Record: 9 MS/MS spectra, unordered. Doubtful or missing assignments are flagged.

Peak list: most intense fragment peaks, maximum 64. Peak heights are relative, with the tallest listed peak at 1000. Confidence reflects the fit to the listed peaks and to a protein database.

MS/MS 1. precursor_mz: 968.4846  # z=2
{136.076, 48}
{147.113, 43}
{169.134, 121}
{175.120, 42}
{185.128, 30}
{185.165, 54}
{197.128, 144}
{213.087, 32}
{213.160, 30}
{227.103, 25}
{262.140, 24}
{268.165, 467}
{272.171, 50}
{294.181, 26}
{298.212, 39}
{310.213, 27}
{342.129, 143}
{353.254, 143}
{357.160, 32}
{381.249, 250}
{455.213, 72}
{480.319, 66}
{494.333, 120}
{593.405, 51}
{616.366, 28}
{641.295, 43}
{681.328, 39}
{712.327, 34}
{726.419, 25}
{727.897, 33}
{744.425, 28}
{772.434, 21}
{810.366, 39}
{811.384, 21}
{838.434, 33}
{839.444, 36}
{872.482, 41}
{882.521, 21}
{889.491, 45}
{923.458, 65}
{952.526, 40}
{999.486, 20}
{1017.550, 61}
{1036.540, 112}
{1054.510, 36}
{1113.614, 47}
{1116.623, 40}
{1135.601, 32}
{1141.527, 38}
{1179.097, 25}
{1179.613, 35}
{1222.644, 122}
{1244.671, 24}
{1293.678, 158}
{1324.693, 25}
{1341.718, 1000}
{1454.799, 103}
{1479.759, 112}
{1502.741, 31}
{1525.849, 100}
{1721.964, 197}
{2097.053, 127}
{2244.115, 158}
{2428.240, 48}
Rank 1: DPELWASVLLETNQYR via the M+2 peak (confidence 0.90)
What each peak is:
* 136.076 = immonium Y
* 175.120 = y1
* 213.087 = b2
* 342.129 = b3
* 455.213 = b4
* 641.295 = b5
* 681.328 = y5
* 712.327 = b6
* 810.366 = y6
* 923.458 = y7
* 1036.540 = y8
* 1135.601 = y9
* 1222.644 = y10
* 1293.678 = y11
* 1479.759 = y12

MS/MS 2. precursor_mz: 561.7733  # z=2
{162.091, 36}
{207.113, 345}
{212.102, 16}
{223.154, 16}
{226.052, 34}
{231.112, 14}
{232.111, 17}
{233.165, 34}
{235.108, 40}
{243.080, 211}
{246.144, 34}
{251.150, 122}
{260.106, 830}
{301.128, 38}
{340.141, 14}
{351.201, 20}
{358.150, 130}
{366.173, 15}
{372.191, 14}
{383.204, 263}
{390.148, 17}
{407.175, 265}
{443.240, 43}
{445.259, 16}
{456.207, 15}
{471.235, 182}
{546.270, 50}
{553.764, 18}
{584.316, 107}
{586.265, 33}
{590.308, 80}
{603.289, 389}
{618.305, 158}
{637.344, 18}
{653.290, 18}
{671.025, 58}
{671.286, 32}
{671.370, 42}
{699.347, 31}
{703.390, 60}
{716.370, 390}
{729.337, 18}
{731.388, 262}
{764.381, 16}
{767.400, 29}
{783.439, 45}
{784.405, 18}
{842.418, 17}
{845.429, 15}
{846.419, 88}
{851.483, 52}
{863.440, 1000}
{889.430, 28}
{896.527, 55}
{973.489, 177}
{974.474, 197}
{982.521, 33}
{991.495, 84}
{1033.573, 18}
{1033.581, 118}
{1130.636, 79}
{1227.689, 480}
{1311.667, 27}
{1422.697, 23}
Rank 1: MQFLGYHLN (confidence 0.99)
What each peak is:
* 223.154 = int HL-CO
* 232.111 = a2
* 243.080 = b2-NH3
* 246.144 = y2
* 251.150 = int HL
* 260.106 = b2
* 301.128 = int YH
* 358.150 = int GYH
* 366.173 = y3-NH3
* 383.204 = y3
* 390.148 = b3-NH3
* 407.175 = b3
* 471.235 = int LGYH
* 546.270 = y4
* 586.265 = y5-NH3
* 603.289 = y5
* 699.347 = y6-NH3
* 716.370 = y6
* 846.419 = y7-NH3
* 863.440 = y7
* 974.474 = y8-NH3
* 991.495 = y8

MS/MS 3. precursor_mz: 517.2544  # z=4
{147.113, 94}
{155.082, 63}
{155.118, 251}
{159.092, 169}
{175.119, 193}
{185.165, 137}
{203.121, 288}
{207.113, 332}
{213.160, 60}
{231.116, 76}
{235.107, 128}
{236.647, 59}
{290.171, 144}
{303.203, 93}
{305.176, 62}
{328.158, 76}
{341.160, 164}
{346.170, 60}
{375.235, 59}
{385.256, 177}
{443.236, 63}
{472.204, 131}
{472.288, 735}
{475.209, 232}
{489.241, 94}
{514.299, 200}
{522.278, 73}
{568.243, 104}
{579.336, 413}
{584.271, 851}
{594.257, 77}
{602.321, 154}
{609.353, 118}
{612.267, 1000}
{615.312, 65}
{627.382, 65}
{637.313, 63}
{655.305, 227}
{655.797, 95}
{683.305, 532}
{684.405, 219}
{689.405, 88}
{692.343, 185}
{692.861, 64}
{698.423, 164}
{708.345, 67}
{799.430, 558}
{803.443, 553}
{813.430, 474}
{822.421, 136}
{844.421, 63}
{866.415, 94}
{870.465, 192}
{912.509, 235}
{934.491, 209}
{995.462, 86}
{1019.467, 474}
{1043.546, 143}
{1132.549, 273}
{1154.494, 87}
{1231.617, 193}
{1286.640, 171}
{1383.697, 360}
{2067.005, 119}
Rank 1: RC(+57.02)GTHAPGWMVGFHPSLR (confidence 0.75)
What each peak is:
* 155.082 = int PG
* 159.092 = immonium W
* 175.119 = y1
* 203.121 = int MV-CO
* 231.116 = int MV
* 236.647 = y4++
* 305.176 = y5++
* 341.160 = int PGW
* 346.170 = a3
* 375.235 = y3
* 472.204 = int PGWM
* 472.288 = y4
* 475.209 = b4
* 522.278 = y9++
* 584.271 = a5
* 594.257 = b5-H2O
* 609.353 = y5
* 612.267 = b5
* 615.312 = y10++
* 655.305 = a6
* 655.797 = b12++
* 683.305 = b6
* 813.430 = y7
* 912.509 = y8
* 1043.546 = y9
* 1154.494 = b10
* 1286.640 = y11
* 1383.697 = y12

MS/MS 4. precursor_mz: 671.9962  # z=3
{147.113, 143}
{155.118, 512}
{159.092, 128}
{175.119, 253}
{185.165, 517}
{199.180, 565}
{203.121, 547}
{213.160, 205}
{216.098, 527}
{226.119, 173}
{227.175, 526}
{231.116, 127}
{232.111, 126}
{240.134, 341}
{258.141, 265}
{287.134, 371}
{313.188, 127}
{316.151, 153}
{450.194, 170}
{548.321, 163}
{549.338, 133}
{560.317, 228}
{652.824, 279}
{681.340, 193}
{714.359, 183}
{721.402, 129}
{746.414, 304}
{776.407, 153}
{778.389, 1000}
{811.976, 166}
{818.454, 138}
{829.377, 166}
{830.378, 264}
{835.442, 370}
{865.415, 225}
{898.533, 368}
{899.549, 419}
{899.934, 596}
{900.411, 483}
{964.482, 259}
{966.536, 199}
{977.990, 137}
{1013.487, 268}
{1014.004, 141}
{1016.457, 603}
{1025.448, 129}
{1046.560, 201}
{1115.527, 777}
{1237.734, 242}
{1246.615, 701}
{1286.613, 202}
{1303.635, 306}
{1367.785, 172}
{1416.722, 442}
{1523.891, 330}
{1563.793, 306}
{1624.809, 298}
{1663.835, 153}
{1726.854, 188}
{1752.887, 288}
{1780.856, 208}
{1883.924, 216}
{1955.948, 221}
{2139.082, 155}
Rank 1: FPGKPLAYNC(+57.02)SPSFNWK via the M+1 peak (confidence 0.85)
What each peak is:
* 147.113 = y1
* 159.092 = immonium W
* 681.340 = y5
* 778.389 = y6
* 865.415 = y7
* 1025.448 = y8

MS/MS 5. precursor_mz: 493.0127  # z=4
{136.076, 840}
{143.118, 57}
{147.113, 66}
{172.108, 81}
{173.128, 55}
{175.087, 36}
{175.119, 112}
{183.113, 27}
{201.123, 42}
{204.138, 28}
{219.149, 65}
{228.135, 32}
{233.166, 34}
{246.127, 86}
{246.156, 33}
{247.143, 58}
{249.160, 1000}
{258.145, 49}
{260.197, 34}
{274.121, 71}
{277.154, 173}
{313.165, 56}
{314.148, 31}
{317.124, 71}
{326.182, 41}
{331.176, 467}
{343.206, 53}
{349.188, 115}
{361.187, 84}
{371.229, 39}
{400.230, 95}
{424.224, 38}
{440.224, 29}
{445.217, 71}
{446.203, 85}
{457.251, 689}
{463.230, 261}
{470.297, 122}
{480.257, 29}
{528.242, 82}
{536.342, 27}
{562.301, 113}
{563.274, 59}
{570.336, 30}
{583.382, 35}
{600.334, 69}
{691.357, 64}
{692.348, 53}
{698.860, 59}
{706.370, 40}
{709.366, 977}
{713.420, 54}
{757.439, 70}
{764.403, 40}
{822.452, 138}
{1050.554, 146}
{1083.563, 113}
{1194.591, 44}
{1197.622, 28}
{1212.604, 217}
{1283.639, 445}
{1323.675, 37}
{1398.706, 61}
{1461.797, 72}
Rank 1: INKEHTVLDFGSGLGGPAR via the M+1 peak (confidence 0.99)
What each peak is:
* 172.108 = y3++
* 175.119 = y1
* 228.135 = b2
* 246.156 = y2
* 258.145 = int SGL
* 277.154 = y6-NH3++
* 326.182 = y3-NH3
* 343.206 = y3
* 349.188 = y8-NH3++
* 400.230 = y4
* 440.224 = y5-NH3
* 457.251 = y5
* 570.336 = y6
* 822.452 = b7
* 1050.554 = b9
* 1197.622 = b10
* 1323.675 = b12-H2O
* 1398.706 = b13

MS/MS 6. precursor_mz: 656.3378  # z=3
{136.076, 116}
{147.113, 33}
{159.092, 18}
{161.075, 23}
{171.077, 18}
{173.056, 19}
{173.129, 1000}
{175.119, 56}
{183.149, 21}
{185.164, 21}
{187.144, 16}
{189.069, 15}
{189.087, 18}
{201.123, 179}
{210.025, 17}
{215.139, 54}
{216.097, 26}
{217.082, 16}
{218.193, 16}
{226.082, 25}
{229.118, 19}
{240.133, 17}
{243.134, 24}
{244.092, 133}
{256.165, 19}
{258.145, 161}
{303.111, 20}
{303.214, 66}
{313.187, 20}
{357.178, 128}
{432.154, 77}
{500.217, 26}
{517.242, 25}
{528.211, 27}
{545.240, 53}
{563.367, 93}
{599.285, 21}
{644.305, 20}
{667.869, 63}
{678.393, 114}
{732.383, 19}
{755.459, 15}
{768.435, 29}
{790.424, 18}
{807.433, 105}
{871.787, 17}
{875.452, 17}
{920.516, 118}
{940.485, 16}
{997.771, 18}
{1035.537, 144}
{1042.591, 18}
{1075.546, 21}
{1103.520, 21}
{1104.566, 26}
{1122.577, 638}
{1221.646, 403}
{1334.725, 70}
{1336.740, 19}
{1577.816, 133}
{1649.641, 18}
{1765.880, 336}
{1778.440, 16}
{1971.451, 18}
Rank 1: SLGMNELVSDLEDFIRK via the M+1 peak (confidence 0.99)
What each peak is:
* 147.113 = y1
* 161.075 = int GM-CO
* 173.129 = a2
* 189.069 = int GM
* 201.123 = b2
* 215.139 = int EL-CO
* 216.097 = int NE-CO
* 226.082 = int NE-H2O
* 229.118 = int DL
* 240.133 = b3-H2O
* 243.134 = int EL
* 244.092 = int NE
* 258.145 = b3
* 303.111 = int GMN
* 303.214 = y2
* 357.178 = int NEL
* 432.154 = int GMNE
* 563.367 = y4
* 667.869 = y11++
* 678.393 = y5
* 732.383 = y12++
* 807.433 = y6
* 920.516 = y7
* 1035.537 = y8
* 1104.566 = y9-H2O
* 1122.577 = y9
* 1221.646 = y10
* 1334.725 = y11
* 1577.816 = y13
* 1765.880 = y15

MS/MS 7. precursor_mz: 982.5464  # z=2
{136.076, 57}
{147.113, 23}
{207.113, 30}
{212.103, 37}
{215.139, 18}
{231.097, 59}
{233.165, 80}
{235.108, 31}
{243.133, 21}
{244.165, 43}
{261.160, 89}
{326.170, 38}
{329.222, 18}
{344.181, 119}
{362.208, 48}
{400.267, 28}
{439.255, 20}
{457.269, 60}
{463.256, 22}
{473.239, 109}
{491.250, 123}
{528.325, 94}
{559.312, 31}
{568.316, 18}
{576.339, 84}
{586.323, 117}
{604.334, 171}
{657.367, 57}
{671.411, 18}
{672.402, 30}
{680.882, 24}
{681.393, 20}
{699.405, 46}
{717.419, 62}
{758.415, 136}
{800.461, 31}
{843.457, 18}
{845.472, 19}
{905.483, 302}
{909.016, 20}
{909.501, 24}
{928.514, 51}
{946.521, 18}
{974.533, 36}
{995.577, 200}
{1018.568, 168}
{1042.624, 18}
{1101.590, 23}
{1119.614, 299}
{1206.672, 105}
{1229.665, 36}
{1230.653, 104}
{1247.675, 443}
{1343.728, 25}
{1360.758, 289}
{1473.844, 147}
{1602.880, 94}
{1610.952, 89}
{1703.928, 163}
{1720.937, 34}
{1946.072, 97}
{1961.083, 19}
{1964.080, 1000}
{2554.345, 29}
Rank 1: FLTELIQTIFTEQRPK (confidence 0.99)
What each peak is:
* 147.113 = y1
* 215.139 = int LT
* 231.097 = int TE
* 233.165 = a2
* 243.133 = int EL
* 244.165 = y2
* 261.160 = b2
* 326.170 = int LTE-H2O
* 344.181 = int LTE
* 362.208 = b3
* 400.267 = y3
* 457.269 = int LTEL
* 463.256 = a4
* 473.239 = b4-H2O
* 491.250 = b4
* 528.325 = y4
* 576.339 = a5
* 586.323 = b5-H2O
* 604.334 = b5
* 657.367 = y5
* 680.882 = y11++
* 699.405 = b6-H2O
* 717.419 = b6
* 758.415 = y6
* 843.457 = y14-H2O++
* 845.472 = b7
* 905.483 = y7
* 909.016 = y15++
* 909.501 = b15++
* 928.514 = b8-H2O
* 946.521 = b8
* 1018.568 = y8
* 1119.614 = y9
* 1206.672 = b10
* 1229.665 = y10-H2O
* 1230.653 = y10-NH3
* 1247.675 = y10
* 1343.728 = y11-NH3
* 1360.758 = y11
* 1473.844 = y12
* 1602.880 = y13
* 1703.928 = y14
* 1720.937 = b14
* 1964.080 = precursor

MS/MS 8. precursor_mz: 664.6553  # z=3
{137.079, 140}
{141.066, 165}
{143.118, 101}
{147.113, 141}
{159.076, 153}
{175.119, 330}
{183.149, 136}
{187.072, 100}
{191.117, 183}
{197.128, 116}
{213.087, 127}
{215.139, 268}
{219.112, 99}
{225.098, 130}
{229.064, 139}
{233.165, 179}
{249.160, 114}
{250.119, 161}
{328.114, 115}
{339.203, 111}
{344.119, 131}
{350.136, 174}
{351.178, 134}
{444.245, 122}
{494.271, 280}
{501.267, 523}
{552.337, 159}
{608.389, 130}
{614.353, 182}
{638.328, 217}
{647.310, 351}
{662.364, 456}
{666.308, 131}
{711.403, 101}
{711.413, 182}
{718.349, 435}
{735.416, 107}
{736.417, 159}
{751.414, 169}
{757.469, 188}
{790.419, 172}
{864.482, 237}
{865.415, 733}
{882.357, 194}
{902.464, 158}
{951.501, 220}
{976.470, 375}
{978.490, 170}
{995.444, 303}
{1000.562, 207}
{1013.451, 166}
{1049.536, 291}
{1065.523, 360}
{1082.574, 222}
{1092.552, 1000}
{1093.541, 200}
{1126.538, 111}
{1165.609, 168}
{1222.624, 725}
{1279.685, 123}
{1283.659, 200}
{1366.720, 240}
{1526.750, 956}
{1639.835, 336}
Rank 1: DSGDHTTVSLIFANQTER via the M+1 peak (confidence 0.90)
What each peak is:
* 175.119 = y1
* 647.310 = y5
* 718.349 = y6
* 865.415 = y7
* 882.357 = b9-H2O
* 978.490 = y8
* 995.444 = b10-H2O
* 1013.451 = b10
* 1126.538 = b11

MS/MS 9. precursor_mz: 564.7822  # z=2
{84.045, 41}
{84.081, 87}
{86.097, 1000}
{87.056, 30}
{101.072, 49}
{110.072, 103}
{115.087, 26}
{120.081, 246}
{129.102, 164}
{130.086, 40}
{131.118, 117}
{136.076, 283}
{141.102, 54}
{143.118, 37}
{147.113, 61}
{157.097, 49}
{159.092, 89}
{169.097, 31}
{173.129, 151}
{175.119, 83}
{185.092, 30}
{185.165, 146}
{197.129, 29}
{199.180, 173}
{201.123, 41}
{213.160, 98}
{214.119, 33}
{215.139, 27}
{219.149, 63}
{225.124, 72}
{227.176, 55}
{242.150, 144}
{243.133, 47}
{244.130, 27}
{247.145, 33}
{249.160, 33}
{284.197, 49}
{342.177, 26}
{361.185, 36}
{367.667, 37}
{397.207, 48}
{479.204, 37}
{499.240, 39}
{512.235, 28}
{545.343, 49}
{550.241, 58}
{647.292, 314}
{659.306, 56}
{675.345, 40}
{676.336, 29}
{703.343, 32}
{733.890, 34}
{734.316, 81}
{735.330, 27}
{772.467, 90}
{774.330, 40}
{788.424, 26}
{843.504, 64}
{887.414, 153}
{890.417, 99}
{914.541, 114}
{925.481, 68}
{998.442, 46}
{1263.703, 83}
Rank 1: LQLDFDSYK (confidence 0.99)
What each peak is:
* 84.045 = immonium Q-NH3
* 84.081 = immonium K-NH3
* 86.097 = immonium L/I
* 101.072 = immonium Q
* 120.081 = immonium F
* 129.102 = y1-H2O
* 130.086 = y1-NH3
* 136.076 = immonium Y
* 147.113 = y1
* 225.124 = b2-NH3
* 242.150 = b2
* 397.207 = y3
* 512.235 = y4
* 659.306 = y5
* 774.330 = y6
* 887.414 = y7
* 998.442 = y8-NH3

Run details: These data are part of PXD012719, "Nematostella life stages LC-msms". Sample origin: Nematostella vectensis. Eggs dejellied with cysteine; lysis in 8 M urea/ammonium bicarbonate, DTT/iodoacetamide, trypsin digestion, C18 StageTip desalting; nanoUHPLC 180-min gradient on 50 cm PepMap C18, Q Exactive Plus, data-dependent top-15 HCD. The peptides result from digestion with trypsin. Charge deconvolution was applied to those fragments whose charge was readable.